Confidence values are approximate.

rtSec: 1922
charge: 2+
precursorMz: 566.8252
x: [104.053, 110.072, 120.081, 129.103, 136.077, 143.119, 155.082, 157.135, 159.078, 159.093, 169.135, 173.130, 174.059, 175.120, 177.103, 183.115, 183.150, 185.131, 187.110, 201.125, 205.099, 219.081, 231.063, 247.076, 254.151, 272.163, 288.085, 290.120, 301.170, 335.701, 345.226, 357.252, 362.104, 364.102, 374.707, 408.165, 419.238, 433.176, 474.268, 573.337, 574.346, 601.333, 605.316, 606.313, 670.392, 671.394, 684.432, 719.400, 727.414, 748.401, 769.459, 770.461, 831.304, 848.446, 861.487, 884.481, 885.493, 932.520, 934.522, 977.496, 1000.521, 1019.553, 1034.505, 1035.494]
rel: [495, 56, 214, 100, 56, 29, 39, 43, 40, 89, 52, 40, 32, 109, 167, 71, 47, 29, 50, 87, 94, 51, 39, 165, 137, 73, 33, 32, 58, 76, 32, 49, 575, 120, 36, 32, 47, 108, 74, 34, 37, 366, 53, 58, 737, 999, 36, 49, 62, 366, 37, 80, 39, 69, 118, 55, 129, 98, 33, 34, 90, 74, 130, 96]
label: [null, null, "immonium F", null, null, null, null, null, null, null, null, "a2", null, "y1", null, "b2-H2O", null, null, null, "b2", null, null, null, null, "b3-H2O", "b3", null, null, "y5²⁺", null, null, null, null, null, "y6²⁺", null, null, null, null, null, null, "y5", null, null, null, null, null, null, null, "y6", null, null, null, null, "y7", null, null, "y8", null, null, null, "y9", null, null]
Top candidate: LSAIFPESLR (99%)
PTMs: none
Share of listed intensity explained: 24%
Backbone bonds with an ion: 6 of 9
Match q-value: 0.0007
Source protein: Probable molybdenum cofactor guanylyltransferase (mobA, A0A4P6HJV4)

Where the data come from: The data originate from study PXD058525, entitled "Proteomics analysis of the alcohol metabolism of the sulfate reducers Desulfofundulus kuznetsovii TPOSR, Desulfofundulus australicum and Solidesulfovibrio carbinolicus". Sample details: material: cells; genotype: wild type; treatment: electron donor: methanol; dose: 20 mM; medium: sulfate basal medium with cobalt and vitamin B12; time: mid-exponential phase. The digestion used trypsin. Instrument used: Orbitrap Exploris 480. Fragmentation used: HCD.